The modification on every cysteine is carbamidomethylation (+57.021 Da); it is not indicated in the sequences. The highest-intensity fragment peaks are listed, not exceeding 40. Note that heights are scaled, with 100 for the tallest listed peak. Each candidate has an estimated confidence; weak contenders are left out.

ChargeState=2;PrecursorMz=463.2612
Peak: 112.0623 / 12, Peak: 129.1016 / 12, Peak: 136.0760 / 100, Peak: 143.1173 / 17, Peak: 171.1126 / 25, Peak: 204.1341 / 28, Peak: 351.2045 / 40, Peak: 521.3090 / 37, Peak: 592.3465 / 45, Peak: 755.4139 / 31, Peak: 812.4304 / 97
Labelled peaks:
| m/z | ion |
|---|---|
| 204.1341 | y2 +GK |
| 351.2045 | y3 +F |
| 521.3090 | y5 +GL |
| 592.3465 | y6 +A |
| 755.4139 | y7 +Y |
| 812.4304 | y8 +G |
| 171.1126 | b2 +IG |
| 129.1016 | y1-H2O |
| 143.1173 | a2 |
| 136.0760 | imm Y |
Best hit: IGYAGLFGK (0.99)
Modifications: none
Elemental formula: C45H68N10O11
Error: +1.0 ppm
Explained intensity: 97%
Cleavages seen: 6 of 8
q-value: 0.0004
Measured neutral mass: 924.508 Da
Order not shown by the fragments: G5-L6, G8-K9

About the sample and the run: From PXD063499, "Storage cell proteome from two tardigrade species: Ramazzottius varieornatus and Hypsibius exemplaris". Species in the dataset: Ramazzottius varieornatus and Hypsibius exemplaris. Sample details: material: storage cells; treatment: starved 48 h. Proteolysis was carried out with trypsin. Instrument used: Orbitrap Exploris 480. Fragmentation used: HCD.